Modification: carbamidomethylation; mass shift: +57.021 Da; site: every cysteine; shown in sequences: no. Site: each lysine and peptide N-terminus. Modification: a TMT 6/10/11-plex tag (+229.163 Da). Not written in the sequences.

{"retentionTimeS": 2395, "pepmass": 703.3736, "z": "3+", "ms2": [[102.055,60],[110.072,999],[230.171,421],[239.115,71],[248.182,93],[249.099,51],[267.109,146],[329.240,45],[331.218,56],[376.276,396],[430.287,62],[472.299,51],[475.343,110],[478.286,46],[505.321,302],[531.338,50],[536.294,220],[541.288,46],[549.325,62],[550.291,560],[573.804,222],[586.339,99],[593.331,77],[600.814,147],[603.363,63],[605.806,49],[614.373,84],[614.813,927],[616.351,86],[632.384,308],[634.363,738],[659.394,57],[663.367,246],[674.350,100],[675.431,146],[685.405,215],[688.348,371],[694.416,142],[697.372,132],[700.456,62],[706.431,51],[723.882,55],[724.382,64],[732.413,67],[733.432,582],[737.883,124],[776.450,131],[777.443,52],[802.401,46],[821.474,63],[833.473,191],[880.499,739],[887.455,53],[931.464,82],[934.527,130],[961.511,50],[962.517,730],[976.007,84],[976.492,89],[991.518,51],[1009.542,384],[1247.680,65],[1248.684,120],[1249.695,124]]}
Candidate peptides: {"TFANLGEHEFVEEK": 0.99}
Share of listed intensity explained: 74%
Backbone bonds with an ion: 13 of 13
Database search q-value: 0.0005
Observed mass: 2107.099 Da
Identified fragments:
| m/z | ion |
|---|---|
| 376.276 | y_1+ |
| 505.321 | y_2+ |
| 634.363 | y_3+ |
| 733.432 | y_4+ |
| 880.499 | y_5+ |
| 1009.542 | y_6+ |
| 573.804 | y_7++ |
| 331.218 | b_1+ |
| 478.286 | b_2+ |
| 549.325 | b_3+ |
| 663.367 | b_4+ |
| 776.450 | b_5+ |
| 833.473 | b_6+ |
| 962.517 | b_7+ |
| 550.291 | b_8++ |
| 614.813 | b_9++ |
| 688.348 | b_10++ |
| 737.883 | b_11++ |
| 802.401 | b_12++ |
| 616.351 | y_3-H2O+ |
| 541.288 | b_8-H2O++ |
| 605.806 | b_9-H2O++ |
| 934.527 | a_7+ |
| 697.372 | parent-H2O+++ |
| 239.115 | internal EH-CO |
| 249.099 | internal EH-H2O |
| 267.109 | internal EH |
| 102.055 | Imm-E |
| 110.072 | Imm-H |
| 230.171 | intact tag |

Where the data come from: Sample species: Rattus norvegicus. Conditions of this sample: material: adenohypophysis; multiplexed conditions: negative control and GnRH (gonadorelin) treated. The protease here was trypsin. The measurements used Q Exactive HF as the mass spectrometer and HCD for fragmentation.